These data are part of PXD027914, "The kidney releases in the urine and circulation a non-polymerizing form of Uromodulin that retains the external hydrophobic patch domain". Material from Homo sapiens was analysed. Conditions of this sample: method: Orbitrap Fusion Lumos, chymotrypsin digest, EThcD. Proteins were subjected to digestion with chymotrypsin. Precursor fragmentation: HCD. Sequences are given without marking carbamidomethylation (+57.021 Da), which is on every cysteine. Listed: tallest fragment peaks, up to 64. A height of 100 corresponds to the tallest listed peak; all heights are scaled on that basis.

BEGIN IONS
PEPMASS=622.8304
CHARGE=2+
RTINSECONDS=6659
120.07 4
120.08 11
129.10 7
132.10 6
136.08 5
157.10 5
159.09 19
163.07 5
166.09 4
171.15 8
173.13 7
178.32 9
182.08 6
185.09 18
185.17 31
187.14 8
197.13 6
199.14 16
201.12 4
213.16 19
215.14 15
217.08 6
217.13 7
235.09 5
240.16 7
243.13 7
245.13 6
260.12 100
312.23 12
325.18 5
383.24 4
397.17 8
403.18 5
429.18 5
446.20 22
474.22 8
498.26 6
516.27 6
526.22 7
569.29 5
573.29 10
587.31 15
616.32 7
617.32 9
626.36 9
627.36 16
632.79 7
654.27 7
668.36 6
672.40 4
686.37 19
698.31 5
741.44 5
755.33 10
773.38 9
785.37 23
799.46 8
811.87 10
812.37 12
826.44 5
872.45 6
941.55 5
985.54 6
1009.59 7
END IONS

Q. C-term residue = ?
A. The residue is glycine (G).

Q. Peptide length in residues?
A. Its length is 12 residues.

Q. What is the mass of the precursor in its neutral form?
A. Evaluating 2 × (m/z − 1.00728) gives 1243.646 Da.

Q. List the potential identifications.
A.
  VIASSDLIWPSG [firm]

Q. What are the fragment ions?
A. 163.07: y(2), 260.12: y(3), 446.20: y(4), 213.16: b(2), 573.29: b(6), 686.37: b(7), 799.46: b(8), 985.54: b(9), 668.36: b(7)-H2O, 185.17: a(2), 403.18: SSDL internal, 159.09: immonium W

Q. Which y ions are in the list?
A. y2, y3 and y4.